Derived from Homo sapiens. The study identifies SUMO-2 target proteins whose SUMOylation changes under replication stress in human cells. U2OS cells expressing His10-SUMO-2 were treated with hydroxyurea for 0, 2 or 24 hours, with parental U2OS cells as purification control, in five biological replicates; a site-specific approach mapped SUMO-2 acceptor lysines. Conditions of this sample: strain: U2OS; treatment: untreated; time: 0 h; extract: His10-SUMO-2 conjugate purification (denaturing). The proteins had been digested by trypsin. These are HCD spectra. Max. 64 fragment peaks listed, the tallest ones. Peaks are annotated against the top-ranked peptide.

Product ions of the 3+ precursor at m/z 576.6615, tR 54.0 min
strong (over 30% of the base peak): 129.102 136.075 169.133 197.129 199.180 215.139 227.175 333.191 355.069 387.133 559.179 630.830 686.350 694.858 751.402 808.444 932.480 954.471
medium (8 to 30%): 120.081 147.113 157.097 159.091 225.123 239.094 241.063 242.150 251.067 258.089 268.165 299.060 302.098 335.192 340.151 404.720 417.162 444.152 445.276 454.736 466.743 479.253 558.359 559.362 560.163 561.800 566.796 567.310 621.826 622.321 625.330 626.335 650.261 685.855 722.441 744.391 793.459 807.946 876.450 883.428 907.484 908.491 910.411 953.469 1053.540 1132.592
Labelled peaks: y13^2 (751.402); a2 (199.180); b2 (227.175); y12-NH3^2 (686.350); y1-H2O (129.102); y8 (932.480); y11^2 (630.830); y12^2 (694.858); y14^2 13C (808.444); y12-H2O^2 (685.855); y1 (147.113); y11-NH3^2 (622.321); y14^2 (807.946); y11-H2O^2 (621.826); y10^2 (566.796); y8^2 (466.743); y10 (1132.592)
Putative peptide: LLLQQSIGETNVERK, probability 0.99
Modifications: none; Chemical formula: C74H130N22O25; Precursor mass error: +2.8 ppm; Organism: Homo sapiens; Measured neutral mass: 1726.963 Da